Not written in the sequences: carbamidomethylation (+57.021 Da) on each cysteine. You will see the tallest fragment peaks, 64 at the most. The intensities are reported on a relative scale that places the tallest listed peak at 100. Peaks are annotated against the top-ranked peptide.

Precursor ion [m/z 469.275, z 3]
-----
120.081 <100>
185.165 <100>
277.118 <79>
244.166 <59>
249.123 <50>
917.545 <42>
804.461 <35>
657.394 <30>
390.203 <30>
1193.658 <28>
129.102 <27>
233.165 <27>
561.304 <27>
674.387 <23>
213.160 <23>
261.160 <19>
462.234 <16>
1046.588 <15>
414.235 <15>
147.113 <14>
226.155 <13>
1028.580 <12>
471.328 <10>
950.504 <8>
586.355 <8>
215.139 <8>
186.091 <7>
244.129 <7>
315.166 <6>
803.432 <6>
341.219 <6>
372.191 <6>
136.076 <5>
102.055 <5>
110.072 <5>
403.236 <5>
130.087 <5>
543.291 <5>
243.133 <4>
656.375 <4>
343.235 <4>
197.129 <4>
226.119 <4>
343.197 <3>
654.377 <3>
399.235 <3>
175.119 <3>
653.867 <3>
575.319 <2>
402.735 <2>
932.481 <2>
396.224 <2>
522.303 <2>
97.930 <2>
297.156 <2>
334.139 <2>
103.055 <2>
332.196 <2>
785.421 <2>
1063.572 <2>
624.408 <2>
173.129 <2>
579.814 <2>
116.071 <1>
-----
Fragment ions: 147.113 y1 +K | 244.166 y2 +P | 343.235 y3 +V | 471.328 y4 +K | 586.355 y5 +D | 657.394 y6 +A | 804.461 y7 +F | 402.735 y7 2+ | 917.545 y8 +L | 1046.588 y9 +E | 1193.658 y10 +F | 213.160 b2 +VL | 129.102 y1-H2O | 130.087 y1-NH3 | 226.155 y2-H2O | 1028.580 y9-H2O | 185.165 a2 | 197.129 internal-VP | 215.139 internal-EL-CO | 233.165 internal-LF-CO | 243.133 internal-EL | 244.129 internal-DK | 249.123 internal-FE-CO | 261.160 internal-LF | 277.118 internal-FE | 315.166 internal-ADK | 332.196 internal-LFA | 334.139 internal-FAD | 343.197 internal-DKV | 372.191 internal-LFE-H2O | 390.203 internal-LFE | 414.235 internal-ADKV | 462.234 internal-FADK | 102.055 imm E | 120.081 imm F
Proposed peptides: {"VLFELFADKVPK": 0.99}
Modified residues: none
Theoretical neutral mass: 1404.8017 Da
Share of listed intensity explained: 85%
Cleavages seen: 10 of 11
Residues the ladder does not order: V1-L2

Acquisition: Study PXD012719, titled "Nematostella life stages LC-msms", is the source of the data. Sample origin: Nematostella vectensis. Digestion protease: trypsin. Which instrument? Q Exactive. The peak lists were processed by MaxQuant, which moves fragments of known charge to their 1+ m/z.